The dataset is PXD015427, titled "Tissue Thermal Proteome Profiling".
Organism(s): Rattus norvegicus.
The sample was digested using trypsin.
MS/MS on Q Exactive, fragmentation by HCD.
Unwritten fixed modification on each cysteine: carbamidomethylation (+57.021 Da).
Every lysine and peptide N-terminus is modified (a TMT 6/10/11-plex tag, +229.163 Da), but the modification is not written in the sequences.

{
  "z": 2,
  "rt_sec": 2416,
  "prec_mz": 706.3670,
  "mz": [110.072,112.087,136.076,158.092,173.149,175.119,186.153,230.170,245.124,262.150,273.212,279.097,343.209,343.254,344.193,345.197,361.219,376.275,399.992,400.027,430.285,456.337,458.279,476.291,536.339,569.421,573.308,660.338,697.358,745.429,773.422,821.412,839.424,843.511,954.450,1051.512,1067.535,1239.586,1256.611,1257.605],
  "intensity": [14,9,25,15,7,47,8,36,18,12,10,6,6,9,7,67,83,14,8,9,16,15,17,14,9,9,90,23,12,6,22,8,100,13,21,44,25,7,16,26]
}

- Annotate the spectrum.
  y1 +R: 175.119
y2 +S: 262.150
y3 +V: 361.219
y7: 839.424
y8 +N(deam): 954.450
y9 +I: 1067.535
b1 +D: 345.197
b2 +I: 458.279
b3 +N(deam): 573.308
b4 +S: 660.338
b5 +L: 773.422
b7 +YD: 1051.512
y1-NH3: 158.092
y2-NH3: 245.124
y3-H2O: 343.209
y3-NH3: 344.193
y7-H2O: 821.412
a2: 430.285
a5: 745.429
precursor-H2O²⁺: 697.358
int(YD): 279.097
immonium R-NH3: 112.087
immonium Y: 136.076
cleaved tag: 230.170

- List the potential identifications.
  DIN(deam)SLYDVSR
Probability correct: 99%
Close rivals: nothing close